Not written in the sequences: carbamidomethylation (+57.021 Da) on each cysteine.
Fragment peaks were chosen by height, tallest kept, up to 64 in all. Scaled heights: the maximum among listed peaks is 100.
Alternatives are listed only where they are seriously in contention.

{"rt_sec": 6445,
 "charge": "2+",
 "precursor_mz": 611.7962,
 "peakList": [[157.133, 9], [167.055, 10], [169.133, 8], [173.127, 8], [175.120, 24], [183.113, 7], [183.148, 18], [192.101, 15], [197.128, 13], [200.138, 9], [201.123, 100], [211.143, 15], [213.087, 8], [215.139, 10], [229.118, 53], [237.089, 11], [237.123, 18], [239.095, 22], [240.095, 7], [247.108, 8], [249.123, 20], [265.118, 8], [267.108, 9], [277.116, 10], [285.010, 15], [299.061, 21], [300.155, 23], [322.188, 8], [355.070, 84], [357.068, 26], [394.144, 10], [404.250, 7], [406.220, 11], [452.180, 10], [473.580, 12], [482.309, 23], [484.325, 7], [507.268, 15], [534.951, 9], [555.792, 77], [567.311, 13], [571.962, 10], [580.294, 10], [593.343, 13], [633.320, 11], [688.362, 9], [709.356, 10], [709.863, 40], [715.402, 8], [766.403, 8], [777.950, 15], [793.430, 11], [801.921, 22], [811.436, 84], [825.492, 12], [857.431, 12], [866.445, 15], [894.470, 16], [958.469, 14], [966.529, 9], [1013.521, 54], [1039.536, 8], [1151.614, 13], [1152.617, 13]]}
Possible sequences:
1. YTM[Oxidation]PFYSGIK, probability 0.25
2. YTM[Oxidation]PFYSGLK, probability 0.25
3. none of these, probability 0.50
The sequence fits with Ile and with Leu.
Peaks accounted for (first sequence):
404.250 → y4
567.311 → y5
811.436 → y7
406.220 → y7²⁺
958.469 → y8
265.118 → b2
793.430 → y7-H2O
894.470 → y8-CH4SO
247.108 → b2-H2O
394.144 → b3-H2O
237.123 → a2

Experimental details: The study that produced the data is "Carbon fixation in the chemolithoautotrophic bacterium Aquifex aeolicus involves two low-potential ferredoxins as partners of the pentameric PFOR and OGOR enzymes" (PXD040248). Sample source (organism): Aquifex aeolicus. Recorded for this sample: strain: VF5; material: cells; medium: SME mineral medium with thiosulfate under H2/CO2; time: late exponential phase; extract: total protein extract (5% SDS), S-Trap digestion. Digestion protease: trypsin. Acquisition: HCD on Q Exactive.